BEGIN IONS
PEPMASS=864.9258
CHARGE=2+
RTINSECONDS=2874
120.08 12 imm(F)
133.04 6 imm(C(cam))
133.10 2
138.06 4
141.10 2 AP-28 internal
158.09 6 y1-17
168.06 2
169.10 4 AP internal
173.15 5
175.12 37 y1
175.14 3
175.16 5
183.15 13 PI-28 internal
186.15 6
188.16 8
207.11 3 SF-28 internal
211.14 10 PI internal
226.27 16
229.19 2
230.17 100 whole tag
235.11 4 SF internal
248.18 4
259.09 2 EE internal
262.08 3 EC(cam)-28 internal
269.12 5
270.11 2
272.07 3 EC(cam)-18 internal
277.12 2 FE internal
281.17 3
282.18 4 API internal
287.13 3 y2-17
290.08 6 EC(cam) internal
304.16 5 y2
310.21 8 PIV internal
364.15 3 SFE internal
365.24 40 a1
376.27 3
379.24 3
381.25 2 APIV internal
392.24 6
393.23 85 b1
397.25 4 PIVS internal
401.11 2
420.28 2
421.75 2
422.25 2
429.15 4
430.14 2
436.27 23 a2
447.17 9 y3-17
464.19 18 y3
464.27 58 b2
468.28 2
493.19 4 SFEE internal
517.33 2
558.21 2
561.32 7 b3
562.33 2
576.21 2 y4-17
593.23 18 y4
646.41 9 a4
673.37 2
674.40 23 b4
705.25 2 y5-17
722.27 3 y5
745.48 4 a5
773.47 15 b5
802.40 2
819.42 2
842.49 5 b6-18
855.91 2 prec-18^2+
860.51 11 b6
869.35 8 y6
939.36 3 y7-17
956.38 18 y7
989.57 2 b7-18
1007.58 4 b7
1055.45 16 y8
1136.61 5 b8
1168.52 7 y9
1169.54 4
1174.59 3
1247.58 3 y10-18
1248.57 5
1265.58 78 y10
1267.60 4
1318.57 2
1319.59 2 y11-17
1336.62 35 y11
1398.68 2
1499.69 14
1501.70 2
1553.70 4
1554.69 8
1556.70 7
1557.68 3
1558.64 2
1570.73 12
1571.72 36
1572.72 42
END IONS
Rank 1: (tmt)-YAPIVSFEEC(cam)ER
Chance of being right: 0.99
Modifications: a TMT 6/10/11-plex tag on the N-terminus and carbamidomethylation on C10 | Calculated monoisotopic mass: 1727.8392 Da | Mass error: -1.2 ppm | Bonds covered: 11 of 11 | Protein match: Uveal autoantigen with coiled-coil domains and ankyrin repeats (UACA, Q9BZF9) | Organism: Homo sapiens | Neutral mass: 1727.837 Da

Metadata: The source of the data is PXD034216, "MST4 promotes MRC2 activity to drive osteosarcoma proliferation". The sample derives from Homo sapiens. The sample: strain: SaOS-2; material: osteosarcoma cells; tmt mix: MST4 overexpression and empty vector control, three replicates each. Enzyme: trypsin. The peptide ions were fragmented by HCD; the mass spectrometer was Orbitrap Fusion.